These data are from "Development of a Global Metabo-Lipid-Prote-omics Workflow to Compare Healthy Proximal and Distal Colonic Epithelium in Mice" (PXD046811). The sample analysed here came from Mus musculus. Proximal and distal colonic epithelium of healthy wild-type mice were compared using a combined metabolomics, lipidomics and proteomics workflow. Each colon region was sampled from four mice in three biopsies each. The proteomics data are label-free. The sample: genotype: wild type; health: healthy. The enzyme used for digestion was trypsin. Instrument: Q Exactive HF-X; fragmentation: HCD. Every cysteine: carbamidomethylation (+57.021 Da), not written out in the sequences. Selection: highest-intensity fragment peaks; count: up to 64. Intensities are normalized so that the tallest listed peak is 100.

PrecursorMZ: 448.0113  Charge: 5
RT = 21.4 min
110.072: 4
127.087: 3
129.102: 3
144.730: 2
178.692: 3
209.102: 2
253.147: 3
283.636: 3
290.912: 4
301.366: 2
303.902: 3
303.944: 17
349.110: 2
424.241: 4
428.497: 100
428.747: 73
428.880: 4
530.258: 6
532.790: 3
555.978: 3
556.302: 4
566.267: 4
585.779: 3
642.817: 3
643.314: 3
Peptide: AHSAGAAASGGGGPQAQAHGEPHGR [60%]
Measured neutral mass: 2235.020 Da
Annotation: y10++ at 530.258, y12++ at 642.817, y12+++ at 428.880, b2+ at 209.102, b7+ at 566.267, b7++ at 283.636, y11-NH3++ at 585.779, imm H at 110.072, y12++ M+1 at 643.314